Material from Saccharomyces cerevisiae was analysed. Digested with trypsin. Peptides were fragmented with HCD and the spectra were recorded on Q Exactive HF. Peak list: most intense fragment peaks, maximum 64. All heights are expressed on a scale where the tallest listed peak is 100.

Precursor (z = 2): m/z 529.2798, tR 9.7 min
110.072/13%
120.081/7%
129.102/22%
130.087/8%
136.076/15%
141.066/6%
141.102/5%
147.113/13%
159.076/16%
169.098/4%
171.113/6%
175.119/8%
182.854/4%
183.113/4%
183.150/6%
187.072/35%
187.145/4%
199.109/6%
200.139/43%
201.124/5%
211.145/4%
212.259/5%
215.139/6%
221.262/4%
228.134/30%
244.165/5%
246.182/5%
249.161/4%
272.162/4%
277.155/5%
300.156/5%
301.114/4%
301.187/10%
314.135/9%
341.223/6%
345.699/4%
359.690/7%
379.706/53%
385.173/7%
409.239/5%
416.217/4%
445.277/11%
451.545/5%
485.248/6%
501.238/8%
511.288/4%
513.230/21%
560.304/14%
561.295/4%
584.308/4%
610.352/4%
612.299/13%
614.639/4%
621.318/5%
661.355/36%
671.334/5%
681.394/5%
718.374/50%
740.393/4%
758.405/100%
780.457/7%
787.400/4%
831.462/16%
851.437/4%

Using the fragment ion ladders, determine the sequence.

The precursor appears at m/z 529.2798 with charge 2+; its neutral mass is 1056.545 Da.

y ions, from the C-terminus, starting at water plus a proton (19.018):
y1 147.113: +128.095 = K
y2 246.182: +99.069 = V
y4 445.277: +199.095 = a gap (could be A + Q, in either order)
y5 560.304: +115.027 = D
y6 661.355: +101.051 = T
y7 758.405: +97.050 = P
Mass difference, last y ion to MH+: 299.15 = a gap (could be L/I + W, in either order)

b-ion series, N-terminus onward, starting at 1.007 (a proton):
b? 187.072: +186.065 = a gap (could be W, or A + D, or E + G, in either order)
b? 300.156: +113.084 = L/I

Putting the steps together: [186.065]LPTD[199.095]VK. This is not a full sequence. Mass does not tell L from I, so L stands for either.

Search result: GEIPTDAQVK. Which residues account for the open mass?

The gap of 186.065 is GE, calculated 186.064.
The gap of 199.095 is AQ, calculated 199.096.
Calculated mass 1056.545 Da; observed 1056.545 Da.

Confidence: 99%
Peak assignments: 147.113: y1, 246.182: y2, 445.277: y4, 560.304: y5, 661.355: y6, 758.405: y7, 379.706: y7^2, 187.072: b2, 300.156: b3, 129.102: y1-18, 130.087: y1-17, 740.393: y7-18, 159.076: a2, 272.162: a3, 171.113: internal-PT-28, 183.150: internal-IP-28, 199.109: internal-PT, 200.139: internal-QV-28, 211.145: internal-IP, 228.134: internal-QV, 314.135: internal-PTD, 385.173: internal-PTDA, 513.230: internal-PTDAQ, 612.299: internal-PTDAQV